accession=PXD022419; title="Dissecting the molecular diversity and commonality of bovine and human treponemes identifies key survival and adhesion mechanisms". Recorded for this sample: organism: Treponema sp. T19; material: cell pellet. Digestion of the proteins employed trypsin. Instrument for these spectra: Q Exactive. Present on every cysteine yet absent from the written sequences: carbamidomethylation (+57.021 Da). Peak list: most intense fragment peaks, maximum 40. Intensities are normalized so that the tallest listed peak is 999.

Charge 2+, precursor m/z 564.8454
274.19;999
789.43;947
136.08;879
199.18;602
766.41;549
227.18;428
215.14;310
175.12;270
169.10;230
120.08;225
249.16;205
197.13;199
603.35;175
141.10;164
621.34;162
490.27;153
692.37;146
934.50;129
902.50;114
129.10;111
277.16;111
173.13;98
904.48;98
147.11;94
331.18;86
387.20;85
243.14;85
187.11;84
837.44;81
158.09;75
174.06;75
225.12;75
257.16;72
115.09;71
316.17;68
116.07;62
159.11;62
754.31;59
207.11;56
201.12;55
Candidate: IIIPAFAVER
Certainty: 98%
Next best: -
Error: +5.3 ppm
Intensity explained: 37%
Cleavages seen: 5 of 9
Source protein: Metallo-beta-lactamase (HMPREF9195_01613, A0AA87NR17)
Position in protein: 247-256
Neutral mass: 1127.676 Da
Annotated peaks: 175.12 -> y1; 621.34 -> y5; 692.37 -> y6; 789.43 -> y7; 902.50 -> y8; 227.18 -> b2; 158.09 -> y1-NH3; 199.18 -> a2; 316.17 -> internal PAF; 387.20 -> internal PAFA; 120.08 -> Imm-F